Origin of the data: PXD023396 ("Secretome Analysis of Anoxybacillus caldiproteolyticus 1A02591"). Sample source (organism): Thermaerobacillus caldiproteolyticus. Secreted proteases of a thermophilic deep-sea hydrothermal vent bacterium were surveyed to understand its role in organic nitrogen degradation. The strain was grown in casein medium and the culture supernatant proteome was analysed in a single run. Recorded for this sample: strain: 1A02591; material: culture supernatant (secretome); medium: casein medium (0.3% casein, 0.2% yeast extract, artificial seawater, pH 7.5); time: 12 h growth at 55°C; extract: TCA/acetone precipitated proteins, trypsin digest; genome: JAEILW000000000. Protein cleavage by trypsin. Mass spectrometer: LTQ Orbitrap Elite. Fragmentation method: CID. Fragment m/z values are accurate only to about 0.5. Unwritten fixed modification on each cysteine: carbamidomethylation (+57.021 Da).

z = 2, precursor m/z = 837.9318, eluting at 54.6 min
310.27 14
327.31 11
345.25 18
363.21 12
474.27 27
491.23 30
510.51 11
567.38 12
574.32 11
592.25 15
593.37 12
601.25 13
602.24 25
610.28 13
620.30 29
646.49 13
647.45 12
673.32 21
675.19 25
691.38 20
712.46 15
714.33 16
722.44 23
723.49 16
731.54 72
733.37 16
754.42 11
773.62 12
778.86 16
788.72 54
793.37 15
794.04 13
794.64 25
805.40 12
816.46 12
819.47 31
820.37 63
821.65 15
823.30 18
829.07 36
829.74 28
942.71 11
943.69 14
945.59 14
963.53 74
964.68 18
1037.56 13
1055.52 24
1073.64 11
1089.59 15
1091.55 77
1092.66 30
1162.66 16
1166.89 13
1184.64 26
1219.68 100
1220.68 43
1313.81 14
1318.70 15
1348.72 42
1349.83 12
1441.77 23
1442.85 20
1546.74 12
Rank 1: VNLEGAKETIEQESK
ID confidence: almost certain
Formula: C70H119N19O28
Theoretical neutral mass: 1673.8472 Da
Matched intensity: 59%
Protein match: YbbR domain-containing protein (HNR31_003069, A0A7V9Z908)
Location: 189-203
Observed mass: 1673.849 Da
Annotation: 363.21 y3, 491.23 y4, 620.30 y5, 733.37 y6, 963.53 y8, 1091.55 y9, 1162.66 y10, 1219.68 y11, 610.28 y11(2+), 1348.72 y12, 731.54 y13(2+), 788.72 y14(2+), 327.31 b3, 712.46 b7, 1055.52 b10, 1184.64 b11, 1441.77 b13, 345.25 y3-18, 474.27 y4-17, 816.46 y7-18, 310.27 b3-17, 567.38 b6-17, 1037.56 b10-18, 829.07 parent-18(2+), 964.68 y8 isotope, 1092.66 y9 isotope, 1220.68 y11 isotope, 1349.83 y12 isotope, 1442.85 b13 isotope